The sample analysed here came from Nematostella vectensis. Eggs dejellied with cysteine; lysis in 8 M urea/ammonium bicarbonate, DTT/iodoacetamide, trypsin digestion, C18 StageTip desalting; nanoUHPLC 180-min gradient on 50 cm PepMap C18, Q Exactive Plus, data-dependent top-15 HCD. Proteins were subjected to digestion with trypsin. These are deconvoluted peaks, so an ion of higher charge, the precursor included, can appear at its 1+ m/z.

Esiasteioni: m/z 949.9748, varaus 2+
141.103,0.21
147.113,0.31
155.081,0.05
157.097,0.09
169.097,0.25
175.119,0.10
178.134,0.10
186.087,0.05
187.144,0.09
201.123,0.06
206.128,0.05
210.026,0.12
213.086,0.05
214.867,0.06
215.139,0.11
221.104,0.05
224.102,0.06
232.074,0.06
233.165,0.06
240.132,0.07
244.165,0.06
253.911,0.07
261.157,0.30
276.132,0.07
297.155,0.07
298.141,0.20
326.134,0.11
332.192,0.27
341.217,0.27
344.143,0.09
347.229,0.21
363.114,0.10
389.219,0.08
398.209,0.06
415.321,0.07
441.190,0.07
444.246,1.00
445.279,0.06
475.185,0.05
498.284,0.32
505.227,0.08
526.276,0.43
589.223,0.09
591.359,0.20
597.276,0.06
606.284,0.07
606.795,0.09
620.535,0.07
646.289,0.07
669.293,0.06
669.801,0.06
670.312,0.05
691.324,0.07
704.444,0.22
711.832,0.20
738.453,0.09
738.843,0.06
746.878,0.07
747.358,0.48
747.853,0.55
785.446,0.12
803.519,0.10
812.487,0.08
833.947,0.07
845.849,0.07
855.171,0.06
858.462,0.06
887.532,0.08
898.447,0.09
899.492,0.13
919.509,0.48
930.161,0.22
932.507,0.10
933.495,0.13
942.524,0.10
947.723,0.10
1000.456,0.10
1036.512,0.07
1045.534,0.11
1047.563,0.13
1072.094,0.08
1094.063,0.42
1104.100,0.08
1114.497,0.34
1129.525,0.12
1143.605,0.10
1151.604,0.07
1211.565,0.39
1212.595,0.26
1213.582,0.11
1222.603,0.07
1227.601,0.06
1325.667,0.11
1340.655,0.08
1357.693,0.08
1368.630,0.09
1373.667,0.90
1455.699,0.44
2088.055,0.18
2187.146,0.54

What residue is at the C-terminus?
K = lysine.

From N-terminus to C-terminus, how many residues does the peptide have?
A total of 17 residues.

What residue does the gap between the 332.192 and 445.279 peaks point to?
The match is leucine or isoleucine (L/I): gap 113.087, residue mass 113.084.

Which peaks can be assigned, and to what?
y1 +K = 147.113 | y3 +AN = 332.192 | y4 +L = 445.279 | y8 = 785.446 | y9 +N = 899.492 | y13 = 1373.667 | b2 +LF = 261.157 | b3 +Q = 389.219 | b4 +H = 526.276 | b8 = 1000.456 | b9 +N = 1114.497 | b10 +P = 1211.565 | b10(2+) = 606.284 | y14-NH3(2+) = 747.358 | b10-H2O(2+) = 597.276 | b12-H2O(2+) = 669.293 | b12-NH3(2+) = 669.801 | a2 = 233.165 | a4 = 498.284 | int(PDFD) = 475.185 | int(PDFDN) = 589.223 | y14-NH3(2+) 13C = 747.853

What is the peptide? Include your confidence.
LFQHPDFDNPGSVLANK, 0.99

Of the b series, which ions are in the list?
b2, b3, b4, b8, b9 and b10.

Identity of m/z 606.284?
m/z 606.284 = b10(2+); the first 10 residues (LFQHPDFDNP), charge 2+.